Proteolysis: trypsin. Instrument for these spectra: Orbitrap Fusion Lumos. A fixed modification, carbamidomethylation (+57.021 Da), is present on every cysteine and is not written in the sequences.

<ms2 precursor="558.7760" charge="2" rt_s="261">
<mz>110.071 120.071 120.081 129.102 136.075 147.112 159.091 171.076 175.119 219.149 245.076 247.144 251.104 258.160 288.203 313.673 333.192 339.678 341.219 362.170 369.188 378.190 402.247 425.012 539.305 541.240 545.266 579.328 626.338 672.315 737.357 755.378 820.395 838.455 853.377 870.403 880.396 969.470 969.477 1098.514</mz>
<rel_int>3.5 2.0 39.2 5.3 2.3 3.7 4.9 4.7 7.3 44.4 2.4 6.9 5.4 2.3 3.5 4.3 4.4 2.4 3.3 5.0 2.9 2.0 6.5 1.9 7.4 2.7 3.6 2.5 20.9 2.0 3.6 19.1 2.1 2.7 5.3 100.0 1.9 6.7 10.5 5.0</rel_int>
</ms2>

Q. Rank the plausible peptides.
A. FVDESHNLR
Match confidence: very strong

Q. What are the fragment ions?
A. 110.07 [imm(H)], 120.08 [imm(F)], 175.12 [y1+], 219.15 [a2+], 245.08 [internal-DE], 247.14 [b2+], 288.20 [y2+], 313.67 [y5++], 362.17 [b3+], 369.19 [y6-H2O++], 378.19 [y6++], 402.25 [y3+], 539.31 [y4+], 626.34 [y5+], 755.38 [y6+], 853.38 [y7-NH3+], 870.40 [y7+], 969.48 [y8+]

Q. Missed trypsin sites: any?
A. No, none.

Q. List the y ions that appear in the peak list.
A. y1, y2, y3, y4, y5, y6, y7 and y8.

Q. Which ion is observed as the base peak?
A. Ion: y7+. m/z: 870.403. Corresponds to the last 7 residues (DESHNLR), charge 1+.

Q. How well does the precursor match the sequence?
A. The calculated m/z is 558.7753, so the error is +1.3 ppm.